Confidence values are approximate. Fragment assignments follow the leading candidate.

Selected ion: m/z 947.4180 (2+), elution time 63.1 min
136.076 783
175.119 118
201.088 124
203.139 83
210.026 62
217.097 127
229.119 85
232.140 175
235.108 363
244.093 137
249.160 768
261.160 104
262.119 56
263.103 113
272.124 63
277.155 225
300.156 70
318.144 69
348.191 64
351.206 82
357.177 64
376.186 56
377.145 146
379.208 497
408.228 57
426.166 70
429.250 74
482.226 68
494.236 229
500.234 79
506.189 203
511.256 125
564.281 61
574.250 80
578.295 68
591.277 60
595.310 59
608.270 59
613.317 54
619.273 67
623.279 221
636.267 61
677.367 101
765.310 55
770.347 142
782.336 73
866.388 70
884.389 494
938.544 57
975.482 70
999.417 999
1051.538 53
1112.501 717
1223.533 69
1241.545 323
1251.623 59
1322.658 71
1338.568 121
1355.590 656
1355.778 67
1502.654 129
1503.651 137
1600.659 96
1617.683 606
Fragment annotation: 175.119 = y1 +R; 232.140 = y2 +G; 379.208 = y3 +F; 494.236 = y4 +D; 623.279 = y5 +E; 770.347 = y6 +F; 884.389 = y7 +N; 999.417 = y8 +D; 1112.501 = y9 +I; 1241.545 = y10 +E; 1355.590 = y11 +N; 1502.654 = y12 +F; 1617.683 = y13 +N[Deamidated]; 277.155 = b2 +YL; 782.336 = b6; 1223.533 = y10-H2O; 1338.568 = y11-NH3; 1600.659 = y13-NH3; 636.267 = b5-NH3; 765.310 = b6-NH3; 249.160 = a2; 229.119 = internal-LN[Deamidated]; 235.108 = internal-N[Deamidated]F-CO; 244.093 = internal-NE; 262.119 = internal-FN; 263.103 = internal-N[Deamidated]F; 357.177 = internal-NEI; 376.186 = internal-LN[Deamidated]F; 377.145 = internal-N[Deamidated]FN; 506.189 = internal-N[Deamidated]FNE; 136.076 = immonium Y; 1503.651 = y12+i
Likeliest peptide: YLN[Deamidated]FNEIDNFEDFGR - high, 98%
Modified residues: deamidation on N3 | Formula: C86H116N20O29 | Precursor mass error: -0.1 ppm | Explained intensity: 79% | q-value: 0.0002 | Protein: Aconitate hydratase B (acnB, P74582) | Measured neutral mass: 1892.821 Da | Order not fixed by the main ion series: Y1-L2

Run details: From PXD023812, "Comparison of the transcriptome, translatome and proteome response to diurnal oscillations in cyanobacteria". The sample under study is from Synechocystis sp. PCC 6803 substr. GT-I. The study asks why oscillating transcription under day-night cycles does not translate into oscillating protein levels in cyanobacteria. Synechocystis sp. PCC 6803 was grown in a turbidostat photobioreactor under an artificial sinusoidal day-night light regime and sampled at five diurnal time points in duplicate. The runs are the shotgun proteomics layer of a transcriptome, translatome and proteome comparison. Conditions of this sample: strain: PCC 6803 substrain GT-I; material: cells; medium: BG-11; setting: turbidostat photobioreactor, artificial day-night light regime, 7% CO2. Cleavage enzyme: trypsin. Recorded with HCD fragmentation (instrument: Q Exactive HF).